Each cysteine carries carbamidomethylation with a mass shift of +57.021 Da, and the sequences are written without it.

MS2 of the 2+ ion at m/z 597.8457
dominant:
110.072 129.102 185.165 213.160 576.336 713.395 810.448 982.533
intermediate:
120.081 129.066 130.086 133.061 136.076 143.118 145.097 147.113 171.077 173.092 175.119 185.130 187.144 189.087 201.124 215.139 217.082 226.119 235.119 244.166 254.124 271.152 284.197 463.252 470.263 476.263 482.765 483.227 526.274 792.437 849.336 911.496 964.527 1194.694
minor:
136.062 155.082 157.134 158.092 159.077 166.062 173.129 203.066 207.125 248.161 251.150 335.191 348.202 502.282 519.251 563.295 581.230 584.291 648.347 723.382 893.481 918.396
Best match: VIATPHLGASTK (0.99)
PTMs: none | Formula: C53H91N15O16 | Precursor error: +0.0 ppm | Precursor neutral mass: 1193.677 Da | Stretches of unproven order: V1-I2, G8-A9
Labelled peaks:
110.072	imm. H
129.066	int(GA)
129.102	y(1)-H2O+
130.086	y(1)-NH3+
145.097	int(AT-CO)
147.113	y(1)+
155.082	int(AT-H2O)
157.134	int(IA-CO)
159.077	int(AS)
171.077	int(ST-H2O)
173.092	int(AT)
185.130	int(IA)
185.165	a(2)+
189.087	int(ST)
207.125	int(PH-CO)
213.160	b(2)+
235.119	int(PH)
248.161	y(2)+
251.150	int(HL)
284.197	b(3)+
335.191	y(3)+
348.202	int(PHL)
463.252	y(5)+
476.263	int(PHLGA)
482.765	y(10)-H2O++
563.295	int(PHLGAS)
576.336	y(6)+
713.395	y(7)+
792.437	y(8)-H2O+
810.448	y(8)+
893.481	y(9)-H2O+
911.496	y(9)+
964.527	y(10)-H2O+
982.533	y(10)+

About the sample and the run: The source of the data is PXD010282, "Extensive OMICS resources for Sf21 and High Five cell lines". The study covers Spodoptera frugiperda and Trichoplusia ni. Experimental condition: strain: Sf21; material: cells; extract: tryptic peptides, high pH reversed-phase prefractionated; method: MaxQuant Andromeda peak list, HCD FTMS. Proteins were subjected to digestion with trypsin. Processing: isotope clusters collapsed and converted to charge 1; other peaks left as measured.